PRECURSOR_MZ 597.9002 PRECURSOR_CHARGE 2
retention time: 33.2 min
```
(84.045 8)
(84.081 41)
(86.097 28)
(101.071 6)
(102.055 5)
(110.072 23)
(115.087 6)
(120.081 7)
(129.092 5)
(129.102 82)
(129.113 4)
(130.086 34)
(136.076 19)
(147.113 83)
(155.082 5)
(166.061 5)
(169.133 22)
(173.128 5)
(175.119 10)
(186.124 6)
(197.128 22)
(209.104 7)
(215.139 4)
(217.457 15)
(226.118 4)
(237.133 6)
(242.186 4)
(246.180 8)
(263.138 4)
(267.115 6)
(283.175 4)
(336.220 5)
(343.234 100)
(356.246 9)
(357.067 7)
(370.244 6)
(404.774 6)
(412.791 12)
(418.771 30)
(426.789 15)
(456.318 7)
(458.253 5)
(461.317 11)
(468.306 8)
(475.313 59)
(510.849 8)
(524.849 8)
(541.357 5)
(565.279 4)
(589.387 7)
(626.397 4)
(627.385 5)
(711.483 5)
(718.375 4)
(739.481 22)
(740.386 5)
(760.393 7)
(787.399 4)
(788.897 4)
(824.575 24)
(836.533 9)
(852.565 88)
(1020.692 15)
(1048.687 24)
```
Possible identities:
1. LKERVLIPVK [0.99]
Modified residues: none; Molecular formula: C56H103N15O13; Calculated mass: 1193.7860 Da; Precursor mass error: -0.1 ppm; Share of listed intensity explained: 73%; Cleavages seen: 8 of 9; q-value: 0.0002; From protein: KH domain-containing, RNA-binding, signal transduction-associated protein 1 (Khdrbs1, Q60749); Observed mass: 1193.786 Da
Peaks accounted for:
```
(84.045 8) Imm-E-H2O
(84.081 41) Imm-K-NH3
(86.097 28) Imm-L/I
(101.071 6) n/a
(102.055 5) Imm-E
(110.072 23) n/a
(115.087 6) n/a
(120.081 7) n/a
(129.092 5) n/a
(129.102 82) y(1)-H2O
(129.113 4) Imm-R
(130.086 34) y(1)-NH3
(136.076 19) n/a
(147.113 83) y(1)
(155.082 5) n/a
(166.061 5) n/a
(169.133 22) PV-CO internal
(173.128 5) n/a
(175.119 10) n/a
(186.124 6) n/a
(197.128 22) PV internal
(209.104 7) n/a
(215.139 4) n/a
(217.457 15) n/a
(226.118 4) n/a
(237.133 6) n/a
(242.186 4) b(2)
(246.180 8) y(2)
(263.138 4) n/a
(267.115 6) n/a
(283.175 4) n/a
(336.220 5) n/a
(343.234 100) y(3)
(356.246 9) n/a
(357.067 7) n/a
(370.244 6) b(6)++
(404.774 6) n/a
(412.791 12) y(7)++
(418.771 30) n/a
(426.789 15) b(7)++
(456.318 7) y(4)
(458.253 5) n/a
(461.317 11) n/a
(468.306 8) y(8)-H2O++
(475.313 59) b(8)++
(510.849 8) n/a
(524.849 8) b(9)++
(541.357 5) y(9)++
(565.279 4) n/a
(589.387 7) parent-NH3++
(626.397 4) b(5)
(627.385 5) n/a
(711.483 5) a(6)
(718.375 4) n/a
(739.481 22) b(6)
(740.386 5) n/a
(760.393 7) n/a
(787.399 4) n/a
(788.897 4) n/a
(824.575 24) y(7)
(836.533 9) n/a
(852.565 88) b(7)
(1020.692 15) a(9)
(1048.687 24) b(9)
```

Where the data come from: Organism of origin: Mus musculus. Experimental condition: strain: NRAS-mutated mouse melanoma cells; material: cultured melanoma cells; medium: HAM F-12 with 10% fetal bovine serum; extract: anti-ARAF immunoprecipitation, on-bead tryptic digest. Peptides were generated by digestion with trypsin. Spectra from Q Exactive HF-X, fragmentation method HCD.